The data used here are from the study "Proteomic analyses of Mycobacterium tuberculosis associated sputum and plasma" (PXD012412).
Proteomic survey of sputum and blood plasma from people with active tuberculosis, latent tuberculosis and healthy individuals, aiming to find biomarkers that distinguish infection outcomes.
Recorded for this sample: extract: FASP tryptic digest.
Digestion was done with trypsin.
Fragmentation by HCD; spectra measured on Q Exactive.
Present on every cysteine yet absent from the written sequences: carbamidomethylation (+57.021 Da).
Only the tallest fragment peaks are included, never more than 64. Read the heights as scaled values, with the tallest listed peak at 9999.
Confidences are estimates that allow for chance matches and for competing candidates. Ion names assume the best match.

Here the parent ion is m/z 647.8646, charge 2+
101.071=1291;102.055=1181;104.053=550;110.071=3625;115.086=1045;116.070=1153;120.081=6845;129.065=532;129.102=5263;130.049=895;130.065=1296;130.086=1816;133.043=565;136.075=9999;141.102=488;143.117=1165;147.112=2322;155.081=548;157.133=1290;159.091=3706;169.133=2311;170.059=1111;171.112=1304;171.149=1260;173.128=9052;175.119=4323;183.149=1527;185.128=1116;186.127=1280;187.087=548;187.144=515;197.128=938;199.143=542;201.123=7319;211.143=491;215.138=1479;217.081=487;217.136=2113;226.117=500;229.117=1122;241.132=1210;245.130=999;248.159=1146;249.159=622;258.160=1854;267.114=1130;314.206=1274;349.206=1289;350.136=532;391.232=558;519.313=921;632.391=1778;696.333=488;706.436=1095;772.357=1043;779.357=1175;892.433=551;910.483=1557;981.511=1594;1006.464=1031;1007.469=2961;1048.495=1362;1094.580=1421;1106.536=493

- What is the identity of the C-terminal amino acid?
  Lysine, written K.

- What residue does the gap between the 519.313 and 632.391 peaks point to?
  The step is 113.078; leucine or isoleucine (L/I) has residue mass 113.084 and matches it.

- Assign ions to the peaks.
    129.10 y1-H2O
  130.09 y1-NH3
  136.08 immonium Y
  147.11 y1
  173.13 a2
  201.12 b2
  248.16 y2
  314.21 b3
  349.21 y3
  350.14 internal-AYD
  519.31 y5
  632.39 y6
  910.48 y8
  981.51 y9

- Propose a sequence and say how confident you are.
  #1 SLLAYDLGLTTK, probability 99%

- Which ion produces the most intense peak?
  At m/z 136.075: immonium Y, corresponding to the immonium ion of tyrosine.

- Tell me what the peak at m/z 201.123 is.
  For m/z 201.123, the assignment is b2: the first 2 residues (SL), charge 1+.